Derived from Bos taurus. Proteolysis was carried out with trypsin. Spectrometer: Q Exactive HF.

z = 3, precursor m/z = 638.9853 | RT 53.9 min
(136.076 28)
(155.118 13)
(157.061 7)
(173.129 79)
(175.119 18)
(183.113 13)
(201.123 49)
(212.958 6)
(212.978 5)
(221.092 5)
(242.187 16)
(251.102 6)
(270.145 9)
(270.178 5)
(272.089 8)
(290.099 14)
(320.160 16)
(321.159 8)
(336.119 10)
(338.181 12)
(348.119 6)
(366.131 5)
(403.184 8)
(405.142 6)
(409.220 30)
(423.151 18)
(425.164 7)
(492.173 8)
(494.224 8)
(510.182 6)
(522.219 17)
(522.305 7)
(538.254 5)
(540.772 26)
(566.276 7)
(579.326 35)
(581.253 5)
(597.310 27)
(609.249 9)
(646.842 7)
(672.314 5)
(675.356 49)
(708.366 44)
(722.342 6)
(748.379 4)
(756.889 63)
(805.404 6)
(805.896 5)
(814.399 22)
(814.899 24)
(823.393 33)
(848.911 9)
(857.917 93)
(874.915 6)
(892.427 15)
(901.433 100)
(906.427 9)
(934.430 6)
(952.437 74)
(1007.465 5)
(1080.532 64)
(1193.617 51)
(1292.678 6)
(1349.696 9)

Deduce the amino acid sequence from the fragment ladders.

Taking the precursor at m/z 638.9853 with its charge of 3+, we get a neutral mass of 1913.934 Da.

y ladder as read from the C-terminus, with water plus a proton (19.018) as the base:
y1 175.119: +156.101 = R
y2 338.181: +163.062 = Y
y3 409.220: +71.039 = A
y4 522.305: +113.085 = L/I
y5 579.326: +57.021 = G
y6 708.366: +129.040 = E
y7 823.393: +115.027 = D
y8 952.437: +129.044 = E
y9 1080.532: +128.095 = K
y10 1193.617: +113.085 = L/I
y11 1292.678: +99.061 = V
y12 1349.696: +57.018 = G
Taking the last y ion from MH+ leaves 565.25 = a gap of unknown composition

b series | from N-terminus | start H+ (1.007):
b2 201.123: +200.116 = tentatively L/I + S, or T + V, order unknown
b4 403.184: +202.061 = tentatively A + M, or D + S, order unknown
b? 722.342: +319.158 = tentatively R + Y, order unknown

Between the cleavages of b 403.184 and y 1349.696, by the precursor mass: 163.07 = Y

What the steps support is [gap 200.116][gap 202.061]YGVLKEDEGLAYR; they leave the rest open. Read L as L or I.

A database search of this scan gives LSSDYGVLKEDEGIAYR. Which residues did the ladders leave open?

200.116: LS, 200.116 by calculation
202.061: SD, 202.059 by calculation
The whole peptide comes to 1913.937 Da, against 1913.934 measured.

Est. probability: 0.99
What each peak is: 175.119 -> y1; 338.181 -> y2; 409.220 -> y3; 522.305 -> y4; 579.326 -> y5; 708.366 -> y6; 823.393 -> y7; 952.437 -> y8; 1080.532 -> y9; 540.772 -> y9++; 1193.617 -> y10; 597.310 -> y10++; 1292.678 -> y11; 646.842 -> y11++; 1349.696 -> y12; 675.356 -> y12++; 756.889 -> y13++; 814.399 -> y14++; 857.917 -> y15++; 901.433 -> y16++; 201.123 -> b2; 403.184 -> b4; 722.342 -> b7; 321.159 -> y2-NH3; 934.430 -> y8-H2O; 748.379 -> y13-NH3++; 805.404 -> y14-H2O++; 805.896 -> y14-NH3++; 848.911 -> y15-H2O++; 892.427 -> y16-H2O++; 183.113 -> b2-H2O; 270.145 -> b3-H2O; 173.129 -> a2; 221.092 -> YG internal; 242.187 -> LK internal; 272.089 -> SSD-H2O internal; 290.099 -> SSD internal; 320.160 -> YGV internal; 336.119 -> DYG internal; 348.119 -> SDY-H2O internal; 366.131 -> SDY internal; 423.151 -> SDYG internal; 136.076 -> imm(Y); 814.899 -> y14++ iso1